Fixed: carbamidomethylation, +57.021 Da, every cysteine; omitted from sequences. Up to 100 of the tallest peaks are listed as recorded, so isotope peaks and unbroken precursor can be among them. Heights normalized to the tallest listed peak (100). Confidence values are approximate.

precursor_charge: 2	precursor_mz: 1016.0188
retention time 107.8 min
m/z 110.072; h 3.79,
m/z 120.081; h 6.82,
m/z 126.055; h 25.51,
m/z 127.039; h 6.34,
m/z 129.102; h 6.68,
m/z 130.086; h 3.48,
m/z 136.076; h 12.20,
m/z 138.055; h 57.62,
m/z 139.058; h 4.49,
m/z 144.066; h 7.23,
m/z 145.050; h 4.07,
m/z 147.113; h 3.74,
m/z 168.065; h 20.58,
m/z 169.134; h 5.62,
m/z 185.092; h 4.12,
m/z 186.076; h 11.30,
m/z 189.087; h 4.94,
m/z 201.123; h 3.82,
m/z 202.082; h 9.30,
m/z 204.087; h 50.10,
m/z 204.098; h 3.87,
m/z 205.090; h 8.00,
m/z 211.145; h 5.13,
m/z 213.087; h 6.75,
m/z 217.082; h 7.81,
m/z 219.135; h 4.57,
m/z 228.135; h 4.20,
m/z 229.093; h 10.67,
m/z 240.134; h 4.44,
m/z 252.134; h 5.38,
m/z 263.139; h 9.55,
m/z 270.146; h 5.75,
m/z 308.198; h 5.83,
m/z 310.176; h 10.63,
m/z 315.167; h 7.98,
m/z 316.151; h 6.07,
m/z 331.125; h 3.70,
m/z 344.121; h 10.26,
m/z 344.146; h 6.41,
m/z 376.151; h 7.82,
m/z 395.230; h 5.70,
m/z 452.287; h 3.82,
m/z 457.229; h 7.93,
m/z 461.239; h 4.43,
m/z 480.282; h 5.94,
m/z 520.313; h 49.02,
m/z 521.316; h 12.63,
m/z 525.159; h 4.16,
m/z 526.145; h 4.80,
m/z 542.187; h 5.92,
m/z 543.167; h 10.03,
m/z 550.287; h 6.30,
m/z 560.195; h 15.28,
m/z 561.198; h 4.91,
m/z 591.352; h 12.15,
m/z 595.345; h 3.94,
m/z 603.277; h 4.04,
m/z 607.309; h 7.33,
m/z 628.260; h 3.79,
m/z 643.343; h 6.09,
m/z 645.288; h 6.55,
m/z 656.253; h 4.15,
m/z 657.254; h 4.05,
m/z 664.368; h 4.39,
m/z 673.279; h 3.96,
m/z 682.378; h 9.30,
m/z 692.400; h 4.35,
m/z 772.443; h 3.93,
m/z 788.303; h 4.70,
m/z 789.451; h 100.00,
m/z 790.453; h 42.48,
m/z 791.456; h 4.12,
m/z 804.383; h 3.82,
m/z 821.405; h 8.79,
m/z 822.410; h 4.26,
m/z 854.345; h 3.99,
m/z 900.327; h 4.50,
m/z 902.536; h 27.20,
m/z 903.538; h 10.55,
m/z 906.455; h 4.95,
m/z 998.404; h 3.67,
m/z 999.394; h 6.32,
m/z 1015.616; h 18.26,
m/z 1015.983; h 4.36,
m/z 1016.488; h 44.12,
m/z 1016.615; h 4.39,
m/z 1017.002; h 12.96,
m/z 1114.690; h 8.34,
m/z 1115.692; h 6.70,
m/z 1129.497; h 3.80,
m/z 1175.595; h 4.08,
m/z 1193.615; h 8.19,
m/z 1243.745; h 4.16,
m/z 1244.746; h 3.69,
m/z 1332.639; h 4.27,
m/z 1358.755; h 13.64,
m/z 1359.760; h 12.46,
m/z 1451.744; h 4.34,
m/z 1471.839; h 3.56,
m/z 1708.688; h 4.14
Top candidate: SENNDIDEVIIPTAPLYK (very strong)
Elemental formula: C90H143N21O32 | Backbone bonds with an ion: 13 of 17 | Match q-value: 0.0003 | From protein: Tumor susceptibility 101 (TSG101, A0AAA9SNC1) | Observed mass: 2030.023 Da | Peptide ends: one end was not made by the enzyme | Order not fixed by the main ion series: S1-E2, N4-D5, V9-I10, P15-L16
Peaks accounted for:
147.113 → y1
310.176 → y2
520.313 → y4
591.352 → y5
692.400 → y6
789.451 → y7
902.536 → y8
1114.690 → y10
1358.755 → y12
1471.839 → y13
217.082 → b2
331.125 → b3
560.195 → b5
673.279 → b6
788.303 → b7
1129.497 → b10
129.102 → y1-H2O
130.086 → y1-NH3
542.187 → b5-H2O
543.167 → b5-NH3
656.253 → b6-NH3
900.327 → b8-NH3
998.404 → b9-H2O
999.394 → b9-NH3
189.087 → a2
645.288 → a6
252.134 → int(PTA-H2O)
270.146 → int(PTA)
344.121 → int(NND)
344.146 → int(DID)
457.229 → int(IDEV)
480.282 → int(PTAPL)
643.343 → int(PTAPLY)
136.076 → immonium Y
521.316 → y4 isotope
561.198 → b5 isotope
790.453 → y7 isotope
791.456 → y7 2nd isotope
903.538 → y8 isotope
1115.692 → y10 isotope
1359.760 → y12 isotope

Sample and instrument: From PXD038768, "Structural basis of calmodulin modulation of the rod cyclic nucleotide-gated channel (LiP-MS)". Derived from Bos taurus. The sample: material: rod outer segment membranes. The protein sample was treated with trypsin for digestion. Fragmentation by HCD; spectra measured on Orbitrap Exploris 480.